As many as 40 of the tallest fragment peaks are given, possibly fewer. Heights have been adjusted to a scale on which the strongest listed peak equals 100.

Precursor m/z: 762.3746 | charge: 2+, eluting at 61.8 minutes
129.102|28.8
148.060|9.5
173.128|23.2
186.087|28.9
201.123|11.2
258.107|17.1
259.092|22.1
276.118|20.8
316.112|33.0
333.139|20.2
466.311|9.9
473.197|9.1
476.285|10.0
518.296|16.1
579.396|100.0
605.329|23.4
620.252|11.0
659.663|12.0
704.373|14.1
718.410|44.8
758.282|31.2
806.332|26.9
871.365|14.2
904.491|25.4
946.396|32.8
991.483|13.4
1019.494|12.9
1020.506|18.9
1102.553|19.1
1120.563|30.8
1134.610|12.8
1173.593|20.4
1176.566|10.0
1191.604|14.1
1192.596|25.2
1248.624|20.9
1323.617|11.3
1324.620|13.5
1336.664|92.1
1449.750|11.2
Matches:
* TVKFEIWDTAGQE | firm
PTMs: none
Calculated monoisotopic mass: 1522.7304 Da
Precursor error: +2.8 ppm
Bond coverage: 9 of 12
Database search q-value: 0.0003
Neutral mass: 1522.735 Da
Residues whose order the peaks leave open: T1-V2, K3-F4, D8-T9
Peak labels: [(148.060, "y1"), (276.118, "y2"), (333.139, "y3"), (620.252, "y6"), (806.332, "y7"), (1323.617, "y11"), (201.123, "b2"), (476.285, "b4"), (605.329, "b5"), (718.410, "b6"), (904.491, "b7"), (1120.563, "b9"), (1191.604, "b10"), (1248.624, "b11"), (258.107, "y2-H2O"), (259.092, "y2-NH3"), (316.112, "y3-NH3"), (1102.553, "b9-H2O"), (1173.593, "b10-H2O"), (173.128, "a2"), (186.087, "GQ internal"), (518.296, "KFEI internal"), (1324.620, "y11 iso1")]
Further peaks fit a co-eluting peptide: RVPIIPEDVDSDLG [z=2] - b4 466.311, b5 579.396, y9 946.396, b10 1134.610, b12 1336.664, b13 1449.750

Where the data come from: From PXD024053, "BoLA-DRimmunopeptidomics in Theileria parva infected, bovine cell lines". Sample species: Bos taurus. Data were acquired on peptides that had not been treated with a protease.